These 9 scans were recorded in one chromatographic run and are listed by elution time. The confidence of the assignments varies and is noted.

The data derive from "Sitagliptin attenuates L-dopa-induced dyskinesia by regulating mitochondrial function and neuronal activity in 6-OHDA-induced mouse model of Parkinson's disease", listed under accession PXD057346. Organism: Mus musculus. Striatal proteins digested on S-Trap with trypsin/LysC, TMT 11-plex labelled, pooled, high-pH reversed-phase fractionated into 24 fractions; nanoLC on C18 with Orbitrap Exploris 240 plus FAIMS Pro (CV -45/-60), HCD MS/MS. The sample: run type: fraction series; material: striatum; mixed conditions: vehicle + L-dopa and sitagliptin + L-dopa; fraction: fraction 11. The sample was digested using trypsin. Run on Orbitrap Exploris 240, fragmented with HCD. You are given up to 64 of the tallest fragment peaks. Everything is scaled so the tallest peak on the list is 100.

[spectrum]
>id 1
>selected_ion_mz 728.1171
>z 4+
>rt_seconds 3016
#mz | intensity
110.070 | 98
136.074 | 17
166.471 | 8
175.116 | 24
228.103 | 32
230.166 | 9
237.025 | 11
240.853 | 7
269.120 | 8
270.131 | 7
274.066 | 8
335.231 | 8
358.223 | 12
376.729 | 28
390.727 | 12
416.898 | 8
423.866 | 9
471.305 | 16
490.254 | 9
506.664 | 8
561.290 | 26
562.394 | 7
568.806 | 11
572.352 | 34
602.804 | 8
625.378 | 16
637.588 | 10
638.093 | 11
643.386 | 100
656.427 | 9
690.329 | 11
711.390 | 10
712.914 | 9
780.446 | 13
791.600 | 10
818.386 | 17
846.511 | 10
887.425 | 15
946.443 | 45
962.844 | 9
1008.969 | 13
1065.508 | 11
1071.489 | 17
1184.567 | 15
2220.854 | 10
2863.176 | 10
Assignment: (tmt)-QLTAHLQDVNRELTN(deam)QQEASVER
Estimated confidence: 75%
Not ruled out: (tmt)-QLTAHLQDVN(deam)RELTNQQEASVER, probability 15%
Assigned peaks (top candidate):
175.12,y1
490.25,y4
561.29,y5
690.33,y6
818.39,y7
946.44,y8
887.43,y15^2+
1008.97,y17^2+
1065.51,y18^2+
358.22,b1
471.31,b2
572.35,b3
643.39,b4
780.45,b5
390.73,b5^2+
568.81,b8^2+
625.38,b4-18
110.07,imm. H
230.17,cleaved tag

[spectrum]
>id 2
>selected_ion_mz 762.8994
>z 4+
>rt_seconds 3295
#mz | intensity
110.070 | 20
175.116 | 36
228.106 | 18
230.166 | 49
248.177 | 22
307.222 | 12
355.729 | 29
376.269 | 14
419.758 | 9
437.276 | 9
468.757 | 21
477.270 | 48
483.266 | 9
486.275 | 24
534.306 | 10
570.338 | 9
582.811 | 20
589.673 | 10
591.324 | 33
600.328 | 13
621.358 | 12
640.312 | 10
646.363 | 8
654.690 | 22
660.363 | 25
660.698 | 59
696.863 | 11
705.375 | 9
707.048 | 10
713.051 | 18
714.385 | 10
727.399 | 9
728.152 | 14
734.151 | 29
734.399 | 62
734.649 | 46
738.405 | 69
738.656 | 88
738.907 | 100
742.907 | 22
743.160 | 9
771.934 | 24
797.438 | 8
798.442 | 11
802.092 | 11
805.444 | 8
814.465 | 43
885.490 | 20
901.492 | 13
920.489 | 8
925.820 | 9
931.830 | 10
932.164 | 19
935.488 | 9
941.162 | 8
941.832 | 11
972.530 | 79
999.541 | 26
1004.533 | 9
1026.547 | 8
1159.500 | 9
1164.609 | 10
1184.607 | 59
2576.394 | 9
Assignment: (tmt)-RRVS(ph)QDLDVEK(tmt)PDASPTSLQLR
Estimated confidence: 95%
Assigned peaks:
175.12,y1
814.47,y7
901.49,y8
972.53,y9
1184.61,y11
885.49,y14^2+
999.54,y16^2+
640.31,b8^2+
797.44,y7-17
355.73,b4-98^2+
419.76,b5-98^2+
477.27,b6-98^2+
591.32,b8-98^2+
705.38,b10-98^2+
738.41,precursor-98^4+
570.34,int K(tmt)PD
230.17,cleaved tag
738.66,precursor-98^4+ isotope
738.91,precursor-98^4+ 2nd isotope

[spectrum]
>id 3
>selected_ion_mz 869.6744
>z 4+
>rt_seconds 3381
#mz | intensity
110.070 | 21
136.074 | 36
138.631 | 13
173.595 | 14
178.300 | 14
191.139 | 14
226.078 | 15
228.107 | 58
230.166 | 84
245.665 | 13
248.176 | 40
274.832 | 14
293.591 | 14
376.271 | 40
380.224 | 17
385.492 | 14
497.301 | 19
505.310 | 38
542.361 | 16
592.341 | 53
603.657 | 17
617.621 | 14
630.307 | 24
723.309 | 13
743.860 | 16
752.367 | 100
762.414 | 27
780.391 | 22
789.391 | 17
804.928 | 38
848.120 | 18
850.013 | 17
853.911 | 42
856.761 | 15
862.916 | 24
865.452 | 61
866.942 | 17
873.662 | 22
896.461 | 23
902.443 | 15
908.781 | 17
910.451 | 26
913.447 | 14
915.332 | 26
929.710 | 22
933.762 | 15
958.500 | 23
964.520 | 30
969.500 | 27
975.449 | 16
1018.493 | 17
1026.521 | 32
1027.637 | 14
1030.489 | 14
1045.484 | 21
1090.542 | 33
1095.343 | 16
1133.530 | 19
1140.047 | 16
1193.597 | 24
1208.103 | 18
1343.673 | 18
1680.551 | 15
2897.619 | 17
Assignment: (tmt)-RRPVSVS(ph)PSSSQEISENQYAVIC(cam)SEK(tmt)
Estimated confidence: 75%
Not ruled out: (tmt)-RRPVS(ph)VSPSSSQEISENQYAVIC(cam)SEK(tmt), probability 10%
Assigned peaks (top candidate):
376.27,y1
505.31,y2
592.34,y3
752.37,y4
865.45,y5
964.52,y6
542.36,b2
789.39,b12^2+
853.91,b13^2+
910.45,b14^2+
1018.49,b16^2+
908.78,b22^3+
497.30,b7-98^2+
780.39,b12-18^2+
804.93,b13-98^2+
969.50,b16-98^2+
1026.52,b17-98^2+
1090.54,b18-98^2+
136.07,imm. Y
230.17,cleaved tag

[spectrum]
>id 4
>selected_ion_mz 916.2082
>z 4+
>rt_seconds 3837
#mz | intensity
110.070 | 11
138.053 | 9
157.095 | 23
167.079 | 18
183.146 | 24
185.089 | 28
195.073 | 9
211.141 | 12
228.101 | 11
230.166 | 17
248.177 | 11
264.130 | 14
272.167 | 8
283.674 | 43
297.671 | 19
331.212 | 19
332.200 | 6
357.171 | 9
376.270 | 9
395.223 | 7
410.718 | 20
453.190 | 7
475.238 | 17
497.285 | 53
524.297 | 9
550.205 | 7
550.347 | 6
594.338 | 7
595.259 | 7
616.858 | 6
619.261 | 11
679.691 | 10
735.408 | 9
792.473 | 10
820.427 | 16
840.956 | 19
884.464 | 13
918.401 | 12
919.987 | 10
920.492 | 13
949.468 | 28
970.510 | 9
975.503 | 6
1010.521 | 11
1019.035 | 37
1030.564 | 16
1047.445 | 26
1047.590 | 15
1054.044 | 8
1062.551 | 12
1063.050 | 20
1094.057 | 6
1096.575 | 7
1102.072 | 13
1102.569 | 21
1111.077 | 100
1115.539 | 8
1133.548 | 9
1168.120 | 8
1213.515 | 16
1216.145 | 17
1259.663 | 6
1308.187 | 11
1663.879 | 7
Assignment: (tmt)-TPS(ph)PPEEPSPLPSPTASPNHTLAPASPAPVRPR
Estimated confidence: 95%
Assigned peaks:
272.17,y2
792.47,y7
1047.59,y10
524.30,y10^2+
735.41,y14^2+
840.96,y16^2+
884.46,y17^2+
919.99,y18^2+
970.51,y19^2+
1019.04,y20^2+
679.69,y20^3+
1062.55,y21^2+
1111.08,y22^2+
1216.15,y24^2+
1259.66,y25^2+
1308.19,y26^2+
331.21,b1
595.26,b3
918.40,b6
1047.45,b7
1030.56,y10-17
1663.88,y16-17
1010.52,y20-17^2+
1054.04,y21-17^2+
1102.07,y22-18^2+
1102.57,y22-17^2+
497.29,b3-98
594.34,b4-98
820.43,b6-98
949.47,b7-98
1133.55,b9-98
1213.52,b9-18
157.10,int PS-28
167.08,int PS-18
183.15,int PL-28
185.09,int PS
211.14,int PL
357.17,int SPTA
395.22,int PSPL
453.19,int PPEE
110.07,imm. H
230.17,cleaved tag
920.49,y18^2+ isotope
1063.05,y21^2+ isotope

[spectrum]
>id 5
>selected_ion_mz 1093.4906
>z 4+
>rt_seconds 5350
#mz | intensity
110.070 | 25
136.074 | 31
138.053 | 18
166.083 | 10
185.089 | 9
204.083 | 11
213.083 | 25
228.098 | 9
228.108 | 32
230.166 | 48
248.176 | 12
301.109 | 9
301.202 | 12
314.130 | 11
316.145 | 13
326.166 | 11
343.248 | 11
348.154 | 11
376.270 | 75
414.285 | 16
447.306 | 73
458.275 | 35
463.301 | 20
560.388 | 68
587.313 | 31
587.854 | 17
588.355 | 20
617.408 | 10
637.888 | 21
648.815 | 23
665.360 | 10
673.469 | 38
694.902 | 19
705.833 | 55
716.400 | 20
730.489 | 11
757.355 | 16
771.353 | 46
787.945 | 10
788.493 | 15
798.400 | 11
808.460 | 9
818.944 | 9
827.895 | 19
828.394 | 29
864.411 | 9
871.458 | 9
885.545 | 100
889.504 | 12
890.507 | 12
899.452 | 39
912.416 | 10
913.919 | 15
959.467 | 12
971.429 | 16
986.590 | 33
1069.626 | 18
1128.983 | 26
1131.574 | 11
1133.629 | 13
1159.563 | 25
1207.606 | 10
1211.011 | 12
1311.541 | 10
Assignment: (tmt)-IDEPNTPYHNMIGDDEDAYSDSEGNEVM(ox)TPDILAK(tmt) picked at isotope +1
Estimated confidence: 90%
Not ruled out: (tmt)-IDEPNTPYHNMIGDDEDAYSDSEGN(deam)EVM(ox)TPDILAK(tmt), probability 5%
Assigned peaks (top candidate):
376.27,y1
447.31,y2
560.39,y3
673.47,y4
788.49,y5
885.55,y6
986.59,y7
1133.63,y8
343.25,b1
458.28,b2
587.31,b3
798.40,b5
899.45,b6
1159.56,b8
648.82,b9^2+
705.83,b10^2+
771.35,b11^2+
827.90,b12^2+
913.92,b14^2+
971.43,b15^2+
1128.98,b18^2+
1311.54,b21^2+
1069.63,y8-64
871.46,a6
1131.57,a8
185.09,int PD-28
213.08,int PD
301.11,int EGN
314.13,int TPD
326.17,int PDI
348.15,int VM(ox)T
110.07,imm. H
136.07,imm. Y
230.17,cleaved tag
828.39,b12^2+ isotope

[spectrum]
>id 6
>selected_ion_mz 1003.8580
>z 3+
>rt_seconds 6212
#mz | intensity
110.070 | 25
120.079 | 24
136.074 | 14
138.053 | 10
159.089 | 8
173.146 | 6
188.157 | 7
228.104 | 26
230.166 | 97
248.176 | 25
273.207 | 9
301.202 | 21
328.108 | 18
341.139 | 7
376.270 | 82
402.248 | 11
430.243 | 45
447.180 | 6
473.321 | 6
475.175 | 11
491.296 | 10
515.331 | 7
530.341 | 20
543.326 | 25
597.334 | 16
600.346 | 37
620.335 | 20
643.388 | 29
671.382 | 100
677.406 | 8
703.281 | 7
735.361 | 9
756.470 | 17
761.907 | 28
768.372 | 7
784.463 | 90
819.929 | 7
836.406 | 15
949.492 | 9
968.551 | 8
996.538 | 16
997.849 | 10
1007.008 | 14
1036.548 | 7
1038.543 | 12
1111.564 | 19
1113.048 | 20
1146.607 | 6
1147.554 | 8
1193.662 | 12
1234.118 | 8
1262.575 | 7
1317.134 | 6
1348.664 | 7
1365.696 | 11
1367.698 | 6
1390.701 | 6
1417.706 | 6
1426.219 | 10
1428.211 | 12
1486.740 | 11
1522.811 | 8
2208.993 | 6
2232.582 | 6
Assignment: (tmt)-AELGALPDDFIDSLEK(tmt)TDEDK(tmt) picked at isotope +1
Estimated confidence: 99%
Assigned peaks:
376.27,y1
491.30,y2
620.34,y3
735.36,y4
836.41,y5
1193.66,y6
597.33,y6^2+
1522.81,y9
761.91,y9^2+
949.49,y12^2+
1007.01,y13^2+
1113.05,y15^2+
301.20,b1
430.24,b2
543.33,b3
600.35,b4
671.38,b5
784.46,b6
996.54,b8
1111.56,b9
1486.74,b12
1317.13,b20^2+
273.21,a1
402.25,a2
515.33,a3
643.39,a5
756.47,a6
968.55,a8
997.85,precursor-17^3+
328.11,int PDD
475.18,int PDDF
703.28,int PDDFID
120.08,imm. F
230.17,cleaved tag

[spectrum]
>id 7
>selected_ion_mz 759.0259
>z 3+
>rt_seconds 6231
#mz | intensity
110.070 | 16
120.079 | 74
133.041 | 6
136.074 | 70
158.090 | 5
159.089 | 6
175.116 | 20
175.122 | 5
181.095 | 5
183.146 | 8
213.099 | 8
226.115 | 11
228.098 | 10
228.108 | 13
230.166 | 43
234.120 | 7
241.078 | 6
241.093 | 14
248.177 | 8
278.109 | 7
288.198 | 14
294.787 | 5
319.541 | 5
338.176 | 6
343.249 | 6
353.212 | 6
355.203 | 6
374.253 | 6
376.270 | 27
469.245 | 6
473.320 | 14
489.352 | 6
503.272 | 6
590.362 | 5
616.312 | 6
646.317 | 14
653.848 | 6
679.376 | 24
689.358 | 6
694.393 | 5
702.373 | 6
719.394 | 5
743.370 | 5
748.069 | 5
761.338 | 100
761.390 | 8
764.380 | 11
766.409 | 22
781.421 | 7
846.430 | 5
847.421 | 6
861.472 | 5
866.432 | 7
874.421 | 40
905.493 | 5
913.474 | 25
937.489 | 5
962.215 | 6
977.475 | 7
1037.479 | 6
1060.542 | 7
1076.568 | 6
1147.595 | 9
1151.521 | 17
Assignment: (tmt)-ATEN(deam)DIYNFFSPLNPM(ox)R
Estimated confidence: 60%
Assigned peaks:
175.12,y1
743.37,y6
977.48,y8
646.32,b4
761.34,b5
874.42,b6
1037.48,b7
1151.52,b8
158.09,y1-17
355.20,y3-64
469.25,y4-64
679.38,y6-64
766.41,y7-64
913.47,y8-64
1060.54,y9-64
374.25,a2
846.43,a6
278.11,int YN
120.08,imm. F
136.07,imm. Y
230.17,cleaved tag

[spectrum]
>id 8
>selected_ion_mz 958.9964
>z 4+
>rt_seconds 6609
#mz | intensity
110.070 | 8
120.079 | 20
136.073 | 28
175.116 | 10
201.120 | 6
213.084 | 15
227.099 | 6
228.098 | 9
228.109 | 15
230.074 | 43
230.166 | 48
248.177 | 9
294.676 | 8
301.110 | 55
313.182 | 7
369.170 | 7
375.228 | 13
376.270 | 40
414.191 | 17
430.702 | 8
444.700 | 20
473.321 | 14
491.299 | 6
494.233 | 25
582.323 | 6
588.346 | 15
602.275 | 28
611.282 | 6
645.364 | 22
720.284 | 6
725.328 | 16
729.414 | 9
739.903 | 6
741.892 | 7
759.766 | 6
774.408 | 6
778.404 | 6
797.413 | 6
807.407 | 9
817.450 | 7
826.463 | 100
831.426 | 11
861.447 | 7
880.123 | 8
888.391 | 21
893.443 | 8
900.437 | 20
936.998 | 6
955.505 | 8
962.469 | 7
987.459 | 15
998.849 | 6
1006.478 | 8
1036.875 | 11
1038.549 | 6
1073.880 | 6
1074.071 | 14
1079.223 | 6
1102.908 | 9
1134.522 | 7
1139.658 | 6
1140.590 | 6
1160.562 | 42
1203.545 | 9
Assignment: DNALLAQLIQDK(tmt)LDAYK(tmt)ADDPTMGEGPDK(tmt)
Estimated confidence: 99%
Assigned peaks:
376.27,y1
491.30,y2
588.35,y3
294.68,y3^2+
645.36,y4
774.41,y5
831.43,y6
962.47,y7
1160.56,y9
880.12,y18^3+
998.85,y21^3+
1079.22,y23^3+
1102.91,y24^3+
1140.59,y25^3+
230.07,b2
301.11,b3
414.19,b4
313.18,int LAQ
136.07,imm. Y
230.17,cleaved tag

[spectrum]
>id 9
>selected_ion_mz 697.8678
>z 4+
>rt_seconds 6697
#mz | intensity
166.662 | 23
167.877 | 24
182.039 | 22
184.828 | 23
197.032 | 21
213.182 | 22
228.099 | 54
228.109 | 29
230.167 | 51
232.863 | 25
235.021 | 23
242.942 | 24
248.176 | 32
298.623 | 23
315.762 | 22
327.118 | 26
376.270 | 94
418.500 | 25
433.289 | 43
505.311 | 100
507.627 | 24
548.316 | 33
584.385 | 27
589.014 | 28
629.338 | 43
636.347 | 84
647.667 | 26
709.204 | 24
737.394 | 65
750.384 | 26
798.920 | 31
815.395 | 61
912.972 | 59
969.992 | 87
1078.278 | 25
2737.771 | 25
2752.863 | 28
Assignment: (tmt)-QGVDADIN(deam)GLRQVLDNLTMEK(tmt)
Estimated confidence: 80%
Assigned peaks:
376.27,y1
505.31,y2
636.35,y3
737.39,y4
629.34,b4
815.40,b6
798.92,b13^2+
912.97,b15^2+
969.99,b16^2+
230.17,cleaved tag